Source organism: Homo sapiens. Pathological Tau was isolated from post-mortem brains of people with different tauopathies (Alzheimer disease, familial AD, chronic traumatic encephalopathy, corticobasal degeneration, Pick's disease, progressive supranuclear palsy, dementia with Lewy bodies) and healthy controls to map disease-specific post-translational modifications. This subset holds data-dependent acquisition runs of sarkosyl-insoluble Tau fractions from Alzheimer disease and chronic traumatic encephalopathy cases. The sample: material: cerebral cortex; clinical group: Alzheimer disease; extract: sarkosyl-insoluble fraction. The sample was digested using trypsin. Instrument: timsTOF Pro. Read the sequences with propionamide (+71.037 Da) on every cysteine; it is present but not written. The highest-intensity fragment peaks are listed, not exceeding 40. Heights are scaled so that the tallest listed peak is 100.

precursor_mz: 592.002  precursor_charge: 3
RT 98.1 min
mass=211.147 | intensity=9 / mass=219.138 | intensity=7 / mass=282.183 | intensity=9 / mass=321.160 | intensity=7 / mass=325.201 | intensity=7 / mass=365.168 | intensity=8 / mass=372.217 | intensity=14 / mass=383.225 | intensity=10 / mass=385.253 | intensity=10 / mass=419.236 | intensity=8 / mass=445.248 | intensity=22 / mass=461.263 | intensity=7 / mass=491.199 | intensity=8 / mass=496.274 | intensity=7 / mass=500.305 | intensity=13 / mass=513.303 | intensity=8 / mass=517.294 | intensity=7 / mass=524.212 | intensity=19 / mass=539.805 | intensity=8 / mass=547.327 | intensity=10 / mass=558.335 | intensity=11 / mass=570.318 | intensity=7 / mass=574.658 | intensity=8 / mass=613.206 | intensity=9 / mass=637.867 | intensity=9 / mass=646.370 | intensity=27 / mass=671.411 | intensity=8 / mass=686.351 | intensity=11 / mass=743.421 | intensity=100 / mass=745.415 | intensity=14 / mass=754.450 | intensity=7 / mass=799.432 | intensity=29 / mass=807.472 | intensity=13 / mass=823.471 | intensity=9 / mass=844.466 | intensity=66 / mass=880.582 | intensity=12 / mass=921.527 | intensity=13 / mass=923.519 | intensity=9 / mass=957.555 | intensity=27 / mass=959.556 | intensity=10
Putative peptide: SATPALYILTPFNPIR, 90%
Chemical formula: C84H132N20O22
Bond coverage: 5 of 15
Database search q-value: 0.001
From protein: Sodium channel protein type 2 subunit alpha (SCN2A, Q99250)
Residues: 104-119
Observed mass: 1772.984 Da
Cleavage: one end was not made by the enzyme
Fragment annotation: {"385.253": "y3", "646.370": "y5", "743.421": "y6", "372.217": "y6++", "844.466": "y7", "957.555": "y8", "686.351": "b7-H2O", "799.432": "b8-H2O", "282.183": "internal-PAL", "445.248": "internal-PALY", "671.411": "internal-PALYIL"}